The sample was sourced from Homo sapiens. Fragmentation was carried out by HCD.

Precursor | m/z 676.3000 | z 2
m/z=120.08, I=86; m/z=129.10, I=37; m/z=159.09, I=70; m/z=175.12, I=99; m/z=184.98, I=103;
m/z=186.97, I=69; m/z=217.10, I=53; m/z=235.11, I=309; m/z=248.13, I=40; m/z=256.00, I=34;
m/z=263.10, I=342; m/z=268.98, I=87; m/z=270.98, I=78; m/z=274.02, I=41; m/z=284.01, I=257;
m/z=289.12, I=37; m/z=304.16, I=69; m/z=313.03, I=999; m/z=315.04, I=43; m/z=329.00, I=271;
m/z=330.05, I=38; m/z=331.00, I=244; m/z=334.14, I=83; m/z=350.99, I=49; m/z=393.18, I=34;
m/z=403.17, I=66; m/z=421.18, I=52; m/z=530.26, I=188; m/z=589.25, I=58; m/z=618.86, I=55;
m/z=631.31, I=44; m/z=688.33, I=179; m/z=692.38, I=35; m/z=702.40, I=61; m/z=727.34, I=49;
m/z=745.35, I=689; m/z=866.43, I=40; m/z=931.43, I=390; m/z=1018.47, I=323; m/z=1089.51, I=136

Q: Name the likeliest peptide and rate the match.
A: N[Deamidated]FASWGGTPEER, probability 0.90

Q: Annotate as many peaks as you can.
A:
- 120.08: immonium F
- 159.09: immonium W
- 175.12: y1
- 235.11: a2
- 263.10: b2
- 304.16: y2
- 334.14: b3
- 393.18: a4
- 403.17: b4-H2O
- 421.18: b4
- 530.26: y4
- 589.25: b5-H2O
- 631.31: y5
- 688.33: y6
- 727.34: y7-H2O
- 745.35: y7
- 931.43: y8
- 1018.47: y9
- 1089.51: y10

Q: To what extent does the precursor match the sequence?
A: That is an error of +1.0 ppm, since the calculated m/z is 676.2993.

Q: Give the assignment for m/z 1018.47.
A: Peak at m/z 1018.47, assigned y9: the last 9 residues (SWGGTPEER), charge 1+.

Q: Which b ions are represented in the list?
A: b2, b3 and b4.

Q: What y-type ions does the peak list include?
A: y1, y2, y4, y5, y6, y7, y8, y9 and y10.